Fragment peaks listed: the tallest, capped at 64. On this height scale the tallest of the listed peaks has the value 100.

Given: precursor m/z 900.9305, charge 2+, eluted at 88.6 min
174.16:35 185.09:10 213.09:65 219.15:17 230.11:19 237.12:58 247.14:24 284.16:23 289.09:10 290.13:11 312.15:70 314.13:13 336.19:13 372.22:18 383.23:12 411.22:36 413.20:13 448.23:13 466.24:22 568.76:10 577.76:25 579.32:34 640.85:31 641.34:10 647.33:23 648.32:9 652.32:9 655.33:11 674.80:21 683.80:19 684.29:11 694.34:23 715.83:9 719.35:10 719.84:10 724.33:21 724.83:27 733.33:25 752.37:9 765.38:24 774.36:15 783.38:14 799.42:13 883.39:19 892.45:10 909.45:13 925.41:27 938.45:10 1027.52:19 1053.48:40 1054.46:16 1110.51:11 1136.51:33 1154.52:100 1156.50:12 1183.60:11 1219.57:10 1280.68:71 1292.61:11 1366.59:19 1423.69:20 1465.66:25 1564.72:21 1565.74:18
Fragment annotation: 185.09 = int(PD-CO) | 213.09 = int(PD) | 219.15 = int(VF-CO) | 230.11 = int(QT) | 237.12 = y2+ | 247.14 = int(VF) | 289.09 = int(C[Carbamidomethyl]Q) | 312.15 = int(PDV) | 314.13 = int(TPD) | 336.19 = y3+ | 413.20 = int(TPDV) | 448.23 = b5-H2O+ | 466.24 = b5+ | 568.76 = b11-H2O++ | 577.76 = b11++ | 579.32 = b6+ | 647.33 = y6+ | 674.80 = b13-H2O++ | 683.80 = b13++ | 694.34 = b7+ | 724.33 = b14-H2O++ | 724.83 = b14-NH3++ | 733.33 = b14++ | 765.38 = b8+ | 774.36 = b15-NH3++ | 925.41 = b9+ | 1053.48 = b10+ | 1136.51 = b11-H2O+ | 1154.52 = b11+ | 1366.59 = b13+ | 1465.66 = b14+ | 1564.72 = b15+
Assignment: GIHSAIDAC[Carbamidomethyl]QTPDVVFA - secure, 99%
Chemical formula: C78H121N21O26S
Calculated mass: 1799.8512 Da
Precursor error: -2.7 ppm
Cleavages seen: 10 of 16
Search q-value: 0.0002

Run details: The sample material stems from Cricetulus griseus. Experimental condition: strain: CHO-K1 (monoclonal antibody producing); material: cells; medium: SFM-II; treatment: 37 °C (no shift). Proteins were proteolysed with trypsin. Spectra were recorded on Orbitrap Eclipse using HCD fragmentation.